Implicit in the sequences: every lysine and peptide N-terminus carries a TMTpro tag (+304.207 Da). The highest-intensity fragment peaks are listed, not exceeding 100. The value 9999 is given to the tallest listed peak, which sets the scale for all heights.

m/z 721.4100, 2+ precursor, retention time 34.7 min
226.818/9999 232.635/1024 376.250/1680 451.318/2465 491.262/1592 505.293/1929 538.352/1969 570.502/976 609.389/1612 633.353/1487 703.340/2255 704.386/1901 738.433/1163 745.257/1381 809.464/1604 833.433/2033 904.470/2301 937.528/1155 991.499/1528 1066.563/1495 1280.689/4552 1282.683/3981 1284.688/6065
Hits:
- AEQAEASK, almost certain
Monoisotopic mass: 1440.8070 Da; Share of listed intensity explained: 43%; Backbone bonds with an ion: 7 of 7; Measured neutral mass: 1440.805 Da
Assigned peaks: y1 +K (451.32); y2 +S (538.35); y3 +A (609.39); y4 +E (738.43); y5 +A (809.46); y6 +Q (937.53); y7 +E (1066.56); b1 +A (376.25); b2 +E (505.29); b3 +Q (633.35); b4 +A (704.39); b5 +E (833.43); b6 +A (904.47); b7 +S (991.50)

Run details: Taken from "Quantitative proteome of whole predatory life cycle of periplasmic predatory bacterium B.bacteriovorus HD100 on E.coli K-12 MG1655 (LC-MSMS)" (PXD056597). Source species: Bdellovibrio bacteriovorus HD100. The peptides result from digestion with trypsin. The experiment used Orbitrap Fusion Lumos as its mass spectrometer.